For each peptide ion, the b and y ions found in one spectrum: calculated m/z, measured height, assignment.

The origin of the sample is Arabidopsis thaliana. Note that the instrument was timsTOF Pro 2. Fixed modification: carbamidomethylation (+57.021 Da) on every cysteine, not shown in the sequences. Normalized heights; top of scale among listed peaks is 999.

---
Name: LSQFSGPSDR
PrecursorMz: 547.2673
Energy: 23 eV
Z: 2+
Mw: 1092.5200
mass: [474.231, 531.252, 618.284, 765.353, 893.411]
I: [999, 340, 335, 634, 436]
label: ["y4+", "y5+", "y6+", "y7+", "y8+"]

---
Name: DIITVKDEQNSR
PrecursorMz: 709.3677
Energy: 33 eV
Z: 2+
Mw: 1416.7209
mass: [443.250, 633.295, 748.322, 876.417, 975.485, 1076.533, 1189.617]
I: [736, 999, 754, 741, 656, 588, 55]
label: ["b4+", "y5+", "y6+", "y7+", "y8+", "y9+", "y10+"]

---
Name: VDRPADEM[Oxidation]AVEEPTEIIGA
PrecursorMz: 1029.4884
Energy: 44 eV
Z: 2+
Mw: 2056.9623
mass: [371.204, 373.245, 502.287, 700.388, 829.430, 930.399, 958.473, 1001.436, 1100.504, 1128.578, 1229.547, 1358.589]
I: [543, 999, 631, 605, 701, 587, 272, 447, 552, 298, 701, 815]
label: ["b3+", "y4+", "y5+", "y7+", "y8+", "b8+", "y9+", "b9+", "b10+", "y11+", "b11+", "b12+"]

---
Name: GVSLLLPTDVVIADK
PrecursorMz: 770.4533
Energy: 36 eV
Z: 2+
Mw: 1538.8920
mass: [470.297, 545.329, 583.381, 644.398, 759.425, 860.472, 957.525, 1070.609, 1183.693]
I: [715, 708, 999, 297, 354, 405, 569, 550, 531]
label: ["b5+", "y5+", "b6+", "y6+", "y7+", "y8+", "y9+", "y10+", "y11+"]

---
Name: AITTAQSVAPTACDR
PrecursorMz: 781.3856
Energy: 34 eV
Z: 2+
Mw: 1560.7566
mass: [458.261, 586.320, 719.314, 772.420, 790.351, 843.457, 976.452, 1104.510]
I: [962, 999, 651, 513, 486, 816, 852, 330]
label: ["b5+", "b6+", "y6+", "b8+", "y7+", "b9+", "y9+", "y10+"]

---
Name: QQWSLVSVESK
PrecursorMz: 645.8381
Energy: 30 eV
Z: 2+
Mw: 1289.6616
mass: [234.145, 257.124, 462.256, 549.288, 643.320, 648.356, 742.388, 761.440, 848.472, 1034.552]
I: [999, 668, 404, 918, 514, 874, 330, 632, 632, 154]
label: ["y2+", "b2+", "y4+", "y5+", "b5+", "y6+", "b6+", "y7+", "y8+", "y9+"]